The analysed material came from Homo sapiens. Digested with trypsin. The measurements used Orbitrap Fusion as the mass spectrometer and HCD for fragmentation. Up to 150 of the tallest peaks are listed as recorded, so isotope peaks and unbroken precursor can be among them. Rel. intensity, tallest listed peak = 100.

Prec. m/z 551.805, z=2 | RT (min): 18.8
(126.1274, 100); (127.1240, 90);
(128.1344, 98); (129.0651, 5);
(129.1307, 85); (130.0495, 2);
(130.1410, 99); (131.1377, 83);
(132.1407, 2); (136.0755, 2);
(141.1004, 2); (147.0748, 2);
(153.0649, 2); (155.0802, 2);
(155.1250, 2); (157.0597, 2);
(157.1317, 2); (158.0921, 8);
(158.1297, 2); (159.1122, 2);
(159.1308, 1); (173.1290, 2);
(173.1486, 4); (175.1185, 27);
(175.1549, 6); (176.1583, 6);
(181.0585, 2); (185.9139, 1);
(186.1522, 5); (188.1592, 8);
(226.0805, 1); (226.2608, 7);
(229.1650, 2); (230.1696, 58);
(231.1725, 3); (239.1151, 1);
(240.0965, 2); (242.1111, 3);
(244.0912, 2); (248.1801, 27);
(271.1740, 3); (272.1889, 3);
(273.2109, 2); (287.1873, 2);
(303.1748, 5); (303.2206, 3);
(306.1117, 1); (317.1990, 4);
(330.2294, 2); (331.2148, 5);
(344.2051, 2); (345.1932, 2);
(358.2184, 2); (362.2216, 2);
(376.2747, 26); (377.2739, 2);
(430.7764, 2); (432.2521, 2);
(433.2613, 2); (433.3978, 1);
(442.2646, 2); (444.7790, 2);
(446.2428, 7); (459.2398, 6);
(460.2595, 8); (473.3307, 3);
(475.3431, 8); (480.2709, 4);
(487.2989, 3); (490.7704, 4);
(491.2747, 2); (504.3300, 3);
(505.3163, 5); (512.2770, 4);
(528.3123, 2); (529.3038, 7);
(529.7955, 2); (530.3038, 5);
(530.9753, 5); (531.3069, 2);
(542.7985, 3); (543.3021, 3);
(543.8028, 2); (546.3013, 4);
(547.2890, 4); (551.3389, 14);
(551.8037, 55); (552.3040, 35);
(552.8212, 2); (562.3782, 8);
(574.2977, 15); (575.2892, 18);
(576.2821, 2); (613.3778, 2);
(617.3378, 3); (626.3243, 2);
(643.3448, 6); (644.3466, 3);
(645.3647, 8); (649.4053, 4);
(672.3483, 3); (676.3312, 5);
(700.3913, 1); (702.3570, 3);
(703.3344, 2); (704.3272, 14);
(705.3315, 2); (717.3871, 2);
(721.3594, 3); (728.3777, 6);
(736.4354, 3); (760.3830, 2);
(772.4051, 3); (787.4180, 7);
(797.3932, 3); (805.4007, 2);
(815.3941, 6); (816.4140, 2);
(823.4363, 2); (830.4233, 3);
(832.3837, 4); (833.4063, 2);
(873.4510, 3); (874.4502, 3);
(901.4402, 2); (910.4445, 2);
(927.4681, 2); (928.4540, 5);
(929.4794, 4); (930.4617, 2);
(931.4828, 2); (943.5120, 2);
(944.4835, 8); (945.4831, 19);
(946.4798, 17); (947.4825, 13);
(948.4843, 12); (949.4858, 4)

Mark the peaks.
m/z 175.1185: y1
m/z 432.2521: y4
m/z 529.3038: y5
m/z 643.3448: y6
m/z 772.4051: y7
m/z 331.2148: b1
m/z 460.2595: b2
m/z 574.2977: b3
m/z 728.3777: b5
m/z 815.3941: b6
m/z 158.0921: y1-NH3
m/z 271.1740: y2-NH3
m/z 512.2770: y5-NH3
m/z 626.3243: y6-NH3
m/z 797.3932: b6-H2O
m/z 303.2206: a1
m/z 546.3013: a3
m/z 542.7985: parent-H2O(2+)
m/z 543.3021: parent-NH3(2+)
m/z 551.8037: parent(2+)
m/z 242.1111: internal PGS
m/z 230.1696: tag ion
m/z 126.1274: reporter
m/z 127.1240: reporter
m/z 128.1344: reporter
m/z 129.1307: reporter
m/z 130.1410: reporter
m/z 131.1377: reporter
m/z 132.1407: reporter M+1
m/z 231.1725: tag ion M+1
m/z 530.3038: y5 M+1
m/z 531.3069: y5 M+2
m/z 543.8028: parent-NH3(2+) M+1
m/z 552.3040: parent(2+) M+1
m/z 644.3466: y6 M+1

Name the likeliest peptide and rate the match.
(+229.16)-TENPGSIR [0.99]

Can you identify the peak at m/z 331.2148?
Assignment for m/z 331.2148: b1, i.e. the first residue (T), charge 1+.

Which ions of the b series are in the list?
b1, b2, b3, b5 and b6.